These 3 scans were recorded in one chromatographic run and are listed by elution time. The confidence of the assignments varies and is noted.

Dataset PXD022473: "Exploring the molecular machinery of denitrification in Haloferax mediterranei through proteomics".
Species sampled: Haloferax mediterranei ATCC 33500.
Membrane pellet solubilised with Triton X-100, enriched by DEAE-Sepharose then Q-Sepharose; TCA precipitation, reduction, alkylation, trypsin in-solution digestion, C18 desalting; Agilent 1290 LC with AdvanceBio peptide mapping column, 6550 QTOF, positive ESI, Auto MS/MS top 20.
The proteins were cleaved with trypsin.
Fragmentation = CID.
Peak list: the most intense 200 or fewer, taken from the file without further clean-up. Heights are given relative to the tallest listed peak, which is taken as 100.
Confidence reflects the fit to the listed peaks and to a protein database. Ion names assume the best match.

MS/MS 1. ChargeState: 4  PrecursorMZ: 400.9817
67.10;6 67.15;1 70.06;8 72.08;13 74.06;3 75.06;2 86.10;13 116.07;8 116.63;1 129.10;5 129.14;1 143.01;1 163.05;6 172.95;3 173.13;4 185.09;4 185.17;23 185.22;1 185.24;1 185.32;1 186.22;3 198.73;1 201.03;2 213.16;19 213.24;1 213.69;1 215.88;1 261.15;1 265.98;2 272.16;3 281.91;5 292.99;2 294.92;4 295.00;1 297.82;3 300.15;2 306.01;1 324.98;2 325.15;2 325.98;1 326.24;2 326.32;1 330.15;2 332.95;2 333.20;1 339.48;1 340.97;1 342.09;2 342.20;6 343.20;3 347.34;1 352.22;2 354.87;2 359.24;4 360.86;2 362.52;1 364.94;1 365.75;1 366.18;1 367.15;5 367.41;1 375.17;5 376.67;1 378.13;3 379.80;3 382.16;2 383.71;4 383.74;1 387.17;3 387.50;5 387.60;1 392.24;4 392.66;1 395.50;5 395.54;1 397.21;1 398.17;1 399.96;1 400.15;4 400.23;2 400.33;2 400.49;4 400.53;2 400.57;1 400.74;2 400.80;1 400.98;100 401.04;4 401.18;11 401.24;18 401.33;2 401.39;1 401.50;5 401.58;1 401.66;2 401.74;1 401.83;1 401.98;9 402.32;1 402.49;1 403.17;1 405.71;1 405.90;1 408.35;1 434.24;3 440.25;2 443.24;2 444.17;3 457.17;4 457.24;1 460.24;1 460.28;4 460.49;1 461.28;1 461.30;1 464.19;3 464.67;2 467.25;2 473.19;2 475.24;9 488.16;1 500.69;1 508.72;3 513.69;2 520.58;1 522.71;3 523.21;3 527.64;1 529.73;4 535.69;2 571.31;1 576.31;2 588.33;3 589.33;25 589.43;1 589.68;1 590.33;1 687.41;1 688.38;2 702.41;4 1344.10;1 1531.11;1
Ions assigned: none made
First choice: no confident match
Observed mass: 1599.898 Da

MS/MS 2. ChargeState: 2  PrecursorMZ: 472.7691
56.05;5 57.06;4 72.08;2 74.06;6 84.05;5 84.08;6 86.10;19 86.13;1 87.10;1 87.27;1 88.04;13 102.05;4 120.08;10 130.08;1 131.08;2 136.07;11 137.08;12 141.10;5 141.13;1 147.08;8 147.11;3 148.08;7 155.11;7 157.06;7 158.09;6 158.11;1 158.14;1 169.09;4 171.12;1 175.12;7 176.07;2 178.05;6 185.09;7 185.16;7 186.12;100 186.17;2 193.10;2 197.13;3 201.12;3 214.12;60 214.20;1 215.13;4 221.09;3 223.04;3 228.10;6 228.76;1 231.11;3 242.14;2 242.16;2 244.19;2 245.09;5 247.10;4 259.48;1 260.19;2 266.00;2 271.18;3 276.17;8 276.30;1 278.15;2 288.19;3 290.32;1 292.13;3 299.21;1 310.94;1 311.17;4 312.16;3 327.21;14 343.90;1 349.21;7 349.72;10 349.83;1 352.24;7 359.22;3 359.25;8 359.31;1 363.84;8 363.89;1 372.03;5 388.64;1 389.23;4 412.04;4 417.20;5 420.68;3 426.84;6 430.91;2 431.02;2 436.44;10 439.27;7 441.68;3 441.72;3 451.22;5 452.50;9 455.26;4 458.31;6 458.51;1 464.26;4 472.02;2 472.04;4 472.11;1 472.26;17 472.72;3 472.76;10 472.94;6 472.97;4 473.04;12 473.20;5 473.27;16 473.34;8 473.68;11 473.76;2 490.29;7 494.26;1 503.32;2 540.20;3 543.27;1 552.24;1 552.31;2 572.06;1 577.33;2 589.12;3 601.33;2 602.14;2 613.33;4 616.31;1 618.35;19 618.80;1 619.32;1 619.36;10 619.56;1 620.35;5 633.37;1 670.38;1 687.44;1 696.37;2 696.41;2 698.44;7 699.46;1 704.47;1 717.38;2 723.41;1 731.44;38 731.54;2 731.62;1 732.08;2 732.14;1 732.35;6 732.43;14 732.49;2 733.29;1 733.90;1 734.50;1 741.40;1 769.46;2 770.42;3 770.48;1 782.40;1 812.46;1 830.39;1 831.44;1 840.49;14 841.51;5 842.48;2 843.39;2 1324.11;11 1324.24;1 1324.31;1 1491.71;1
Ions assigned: none made
First choice: not identified
Observed mass: 943.524 Da

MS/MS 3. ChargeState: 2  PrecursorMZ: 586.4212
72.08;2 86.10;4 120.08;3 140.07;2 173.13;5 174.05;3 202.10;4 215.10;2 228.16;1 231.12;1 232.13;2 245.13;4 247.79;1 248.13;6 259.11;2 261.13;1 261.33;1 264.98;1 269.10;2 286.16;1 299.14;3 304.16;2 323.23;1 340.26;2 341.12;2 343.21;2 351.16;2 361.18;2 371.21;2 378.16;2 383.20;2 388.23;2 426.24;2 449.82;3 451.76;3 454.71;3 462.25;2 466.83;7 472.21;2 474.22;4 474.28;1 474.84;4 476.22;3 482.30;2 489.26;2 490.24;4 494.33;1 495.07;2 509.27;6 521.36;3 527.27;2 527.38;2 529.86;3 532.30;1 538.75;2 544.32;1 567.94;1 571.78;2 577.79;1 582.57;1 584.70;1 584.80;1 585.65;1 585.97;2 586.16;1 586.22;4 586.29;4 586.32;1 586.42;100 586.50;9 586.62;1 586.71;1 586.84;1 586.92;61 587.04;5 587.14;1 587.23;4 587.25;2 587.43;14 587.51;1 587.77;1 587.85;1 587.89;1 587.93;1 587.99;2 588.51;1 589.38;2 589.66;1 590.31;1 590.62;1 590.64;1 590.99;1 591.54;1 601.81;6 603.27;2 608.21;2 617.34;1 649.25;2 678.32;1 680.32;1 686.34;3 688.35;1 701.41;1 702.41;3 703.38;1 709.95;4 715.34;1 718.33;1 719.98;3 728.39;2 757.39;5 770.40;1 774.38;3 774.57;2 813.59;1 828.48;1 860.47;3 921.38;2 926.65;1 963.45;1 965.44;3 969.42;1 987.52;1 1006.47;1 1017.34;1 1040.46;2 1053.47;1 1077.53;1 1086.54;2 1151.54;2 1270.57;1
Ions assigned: none made
First choice: not identified
Observed mass: 1170.828 Da